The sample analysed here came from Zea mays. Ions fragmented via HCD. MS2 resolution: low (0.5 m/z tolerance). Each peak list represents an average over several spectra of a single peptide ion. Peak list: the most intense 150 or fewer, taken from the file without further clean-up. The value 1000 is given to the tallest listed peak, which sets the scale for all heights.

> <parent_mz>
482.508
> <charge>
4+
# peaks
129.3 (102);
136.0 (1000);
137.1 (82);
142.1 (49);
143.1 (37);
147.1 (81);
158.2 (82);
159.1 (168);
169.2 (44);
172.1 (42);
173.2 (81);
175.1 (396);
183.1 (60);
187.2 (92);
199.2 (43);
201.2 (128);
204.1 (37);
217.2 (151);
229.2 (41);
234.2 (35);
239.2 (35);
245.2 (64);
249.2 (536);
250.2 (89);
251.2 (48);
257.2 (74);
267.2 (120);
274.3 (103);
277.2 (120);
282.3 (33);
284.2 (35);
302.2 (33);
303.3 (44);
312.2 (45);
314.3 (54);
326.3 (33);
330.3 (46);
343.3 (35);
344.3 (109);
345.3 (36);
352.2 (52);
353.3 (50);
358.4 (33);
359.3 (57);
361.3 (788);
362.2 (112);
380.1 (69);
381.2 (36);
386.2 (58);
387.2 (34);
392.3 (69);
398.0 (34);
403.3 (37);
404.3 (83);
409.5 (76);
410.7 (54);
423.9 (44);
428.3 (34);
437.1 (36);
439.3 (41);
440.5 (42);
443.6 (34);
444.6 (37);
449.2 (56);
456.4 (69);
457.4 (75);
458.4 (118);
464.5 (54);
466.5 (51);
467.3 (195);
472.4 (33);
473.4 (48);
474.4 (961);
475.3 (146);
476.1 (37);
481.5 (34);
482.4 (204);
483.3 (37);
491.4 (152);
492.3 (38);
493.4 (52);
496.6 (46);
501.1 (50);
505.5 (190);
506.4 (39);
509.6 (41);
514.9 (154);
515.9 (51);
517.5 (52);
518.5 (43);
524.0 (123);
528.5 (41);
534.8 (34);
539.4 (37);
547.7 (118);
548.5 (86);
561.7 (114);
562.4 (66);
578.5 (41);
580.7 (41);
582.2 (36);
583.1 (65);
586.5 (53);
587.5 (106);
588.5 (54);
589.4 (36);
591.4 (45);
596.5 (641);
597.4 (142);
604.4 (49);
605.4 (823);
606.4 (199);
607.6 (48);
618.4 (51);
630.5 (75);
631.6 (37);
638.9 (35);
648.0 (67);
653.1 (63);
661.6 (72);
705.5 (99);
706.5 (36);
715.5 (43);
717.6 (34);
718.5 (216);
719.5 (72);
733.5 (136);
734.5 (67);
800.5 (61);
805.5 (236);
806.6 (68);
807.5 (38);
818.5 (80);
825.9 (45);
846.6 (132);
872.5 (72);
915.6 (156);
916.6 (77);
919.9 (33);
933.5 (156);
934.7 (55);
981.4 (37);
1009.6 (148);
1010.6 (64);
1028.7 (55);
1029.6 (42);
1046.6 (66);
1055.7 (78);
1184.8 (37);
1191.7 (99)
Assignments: 136.0 -> imm. Y | 158.2 -> y1-NH3 | 175.1 -> y1 | 249.2 -> a2 | 274.3 -> y2 | 277.2 -> b2 | 343.3 -> y3-H2O | 344.3 -> y3-NH3 | 361.3 -> y3 | 362.2 -> y3 M+1 | 392.3 -> b3 | 456.4 -> y4-H2O | 474.4 -> y4 | 505.5 -> b8(2+) | 561.7 -> b9(2+) | 587.5 -> y5-H2O | 588.5 -> y5-H2O M+1 | 596.5 -> b10-H2O(2+) | 605.4 -> y5 | 718.5 -> y6 | 719.5 -> y6 M+1 | 805.5 -> y7 | 806.6 -> y7 M+1 | 818.5 -> b14-H2O(2+) | 872.5 -> b7 | 1009.6 -> b8 | 1010.6 -> b8 M+1 | 1055.7 -> y9 | 1184.8 -> y10 | 1191.7 -> b10-H2O
Candidate: YLDTLHEHLSIMLSVR, very high
Theoretical neutral mass: 1926.0033 Da | Explained intensity: 49% | Bond coverage: 12 of 15 | Stretches of unproven order: Y1-L2, T4-H6